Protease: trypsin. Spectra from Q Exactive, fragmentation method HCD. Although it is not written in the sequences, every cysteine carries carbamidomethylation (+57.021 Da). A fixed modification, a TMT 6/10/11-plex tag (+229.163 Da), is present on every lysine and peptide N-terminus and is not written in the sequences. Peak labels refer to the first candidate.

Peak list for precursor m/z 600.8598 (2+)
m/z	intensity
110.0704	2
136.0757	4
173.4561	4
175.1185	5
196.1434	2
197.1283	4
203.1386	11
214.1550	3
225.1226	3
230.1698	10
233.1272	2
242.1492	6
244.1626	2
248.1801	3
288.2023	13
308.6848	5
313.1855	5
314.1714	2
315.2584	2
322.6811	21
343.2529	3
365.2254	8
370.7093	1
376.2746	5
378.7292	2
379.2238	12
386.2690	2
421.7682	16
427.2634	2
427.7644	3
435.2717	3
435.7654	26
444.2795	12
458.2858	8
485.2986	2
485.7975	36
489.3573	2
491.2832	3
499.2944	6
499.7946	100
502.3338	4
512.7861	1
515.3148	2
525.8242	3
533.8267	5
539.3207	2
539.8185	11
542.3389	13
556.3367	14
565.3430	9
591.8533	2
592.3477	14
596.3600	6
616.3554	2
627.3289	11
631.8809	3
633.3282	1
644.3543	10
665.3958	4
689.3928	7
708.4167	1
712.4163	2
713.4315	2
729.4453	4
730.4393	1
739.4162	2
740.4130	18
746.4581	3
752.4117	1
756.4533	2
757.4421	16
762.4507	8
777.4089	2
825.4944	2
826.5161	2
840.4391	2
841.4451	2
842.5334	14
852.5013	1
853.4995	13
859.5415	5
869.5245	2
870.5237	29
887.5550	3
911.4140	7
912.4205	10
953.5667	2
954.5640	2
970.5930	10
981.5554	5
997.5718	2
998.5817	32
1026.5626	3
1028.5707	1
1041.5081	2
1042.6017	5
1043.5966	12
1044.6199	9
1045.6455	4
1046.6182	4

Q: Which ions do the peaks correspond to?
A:
mz,ion
203.1386,y2
444.2795,y4
386.2690,b1
515.3148,b2
644.3543,b3
757.4421,b4
379.2238,b4 2+
870.5237,b5
435.7654,b5 2+
998.5817,b6
499.7946,b6 2+
556.3367,b7 2+
313.1855,y3-H2O
314.1714,y3-NH3
627.3289,b3-NH3
740.4130,b4-NH3
370.7093,b4-NH3 2+
853.4995,b5-NH3
981.5554,b6-NH3
491.2832,b6-NH3 2+
616.3554,a3
729.4453,a4
842.5334,a5
970.5930,a6
591.8533,p-H2O 2+
592.3477,p-NH3 2+
214.1550,LQ-CO internal
242.1492,LQ internal
230.1698,whole tag

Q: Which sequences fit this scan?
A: {"REELLQLA": "near certain, 99%"}